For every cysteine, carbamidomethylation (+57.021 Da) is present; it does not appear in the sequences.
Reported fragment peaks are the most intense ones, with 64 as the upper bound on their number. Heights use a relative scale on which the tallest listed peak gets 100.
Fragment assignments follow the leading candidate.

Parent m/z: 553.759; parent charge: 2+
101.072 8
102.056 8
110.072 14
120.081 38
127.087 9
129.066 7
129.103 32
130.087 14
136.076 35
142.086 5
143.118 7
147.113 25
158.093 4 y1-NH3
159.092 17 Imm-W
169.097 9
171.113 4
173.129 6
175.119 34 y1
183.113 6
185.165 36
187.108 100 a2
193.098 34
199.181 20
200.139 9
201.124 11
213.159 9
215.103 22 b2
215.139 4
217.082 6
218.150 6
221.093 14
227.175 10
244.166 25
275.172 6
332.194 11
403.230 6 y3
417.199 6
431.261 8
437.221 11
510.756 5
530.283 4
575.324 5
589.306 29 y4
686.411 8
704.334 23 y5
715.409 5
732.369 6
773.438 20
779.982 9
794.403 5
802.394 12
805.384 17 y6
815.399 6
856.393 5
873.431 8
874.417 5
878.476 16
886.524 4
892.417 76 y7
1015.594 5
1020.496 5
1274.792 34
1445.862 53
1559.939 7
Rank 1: DVSTDWLDR
How sure: 99%
Modifications: none
Backbone bonds with an ion: 6 of 8
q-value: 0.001
Source protein: Acetyl-CoA carboxylase, putative (Tb08.10K10.720, Q57YR7)
Neutral mass: 1105.503 Da
Specificity: one end was not made by the enzyme
Residues whose order the peaks leave open: D1-V2, L7-D8

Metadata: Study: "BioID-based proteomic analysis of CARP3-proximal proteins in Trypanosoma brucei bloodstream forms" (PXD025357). The sample was prepared from Trypanosoma brucei. Recorded for this sample: material: cells; time: bloodstream form. The sample was digested using trypsin. These spectra were measured on Q Exactive. The software merged each recognised isotope cluster into one peak at charge 1.